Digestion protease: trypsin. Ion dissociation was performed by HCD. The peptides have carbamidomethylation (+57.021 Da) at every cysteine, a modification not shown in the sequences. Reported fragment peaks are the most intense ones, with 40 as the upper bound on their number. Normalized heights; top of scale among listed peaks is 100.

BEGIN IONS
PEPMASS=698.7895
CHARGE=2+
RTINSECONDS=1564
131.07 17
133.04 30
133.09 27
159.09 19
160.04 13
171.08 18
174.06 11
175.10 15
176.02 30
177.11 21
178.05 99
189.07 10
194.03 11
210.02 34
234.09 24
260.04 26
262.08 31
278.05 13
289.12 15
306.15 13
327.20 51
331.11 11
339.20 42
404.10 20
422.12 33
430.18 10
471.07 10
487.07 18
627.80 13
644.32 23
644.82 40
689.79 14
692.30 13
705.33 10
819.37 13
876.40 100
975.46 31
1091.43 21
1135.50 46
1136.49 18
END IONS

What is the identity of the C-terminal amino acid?
Residue: threonine (T).

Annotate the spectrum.
y2 +WT (306.15), y6 (705.33), y7 +N (819.37), y8 +G (876.40), y9 +V (975.46), y10 +C (1135.50), b2 +CT (262.08), b3 +C (422.12), b10 (1091.43), b3-H2O (404.10), a1 (133.04), a2 (234.09), precursor-H2O++ (689.79), immonium W (159.09)

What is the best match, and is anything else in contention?
1. CTCVGNGRGEWT (confidence 0.99)

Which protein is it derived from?
Fibronectin (FN1, P02751), residues 496 to 507.